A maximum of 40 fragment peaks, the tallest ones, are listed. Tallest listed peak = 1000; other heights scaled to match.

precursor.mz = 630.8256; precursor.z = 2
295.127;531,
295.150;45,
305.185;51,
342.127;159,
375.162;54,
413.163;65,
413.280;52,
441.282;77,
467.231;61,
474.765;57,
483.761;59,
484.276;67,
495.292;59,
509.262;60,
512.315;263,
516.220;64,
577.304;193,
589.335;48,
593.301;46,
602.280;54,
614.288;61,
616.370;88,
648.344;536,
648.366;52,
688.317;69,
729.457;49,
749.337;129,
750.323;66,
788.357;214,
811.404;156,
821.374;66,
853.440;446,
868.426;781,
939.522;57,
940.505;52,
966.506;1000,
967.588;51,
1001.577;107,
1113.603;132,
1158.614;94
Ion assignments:
295.127,y2
749.337,y6
441.282,b4
512.315,b5
305.185,b6++
853.440,b8
966.506,b9
483.761,b9++
1113.603,b10
495.292,b5-NH3
474.765,b9-H2O++
342.127,int PED
413.163,int APED
602.280,int PEDIF
Sequence: KNVVAPEDIFE
Confidence in the match: confident
Modifications: none
Formula: C57H89N13O19
Error: -2.5 ppm
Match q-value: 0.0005
Source protein: Leucine--tRNA ligase (leuS, B8GW27)
Location: 629-639
Species: Caulobacter vibrioides
Order not shown by the fragments: K1-V4, E7-D8

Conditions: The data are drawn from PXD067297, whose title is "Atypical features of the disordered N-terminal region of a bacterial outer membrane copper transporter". Sample species: Caulobacter vibrioides NA1000. Sample conditions: strain: NA1000; medium: PYE. The peptides come from proteins digested with trypsin. Acquired on timsTOF Pro.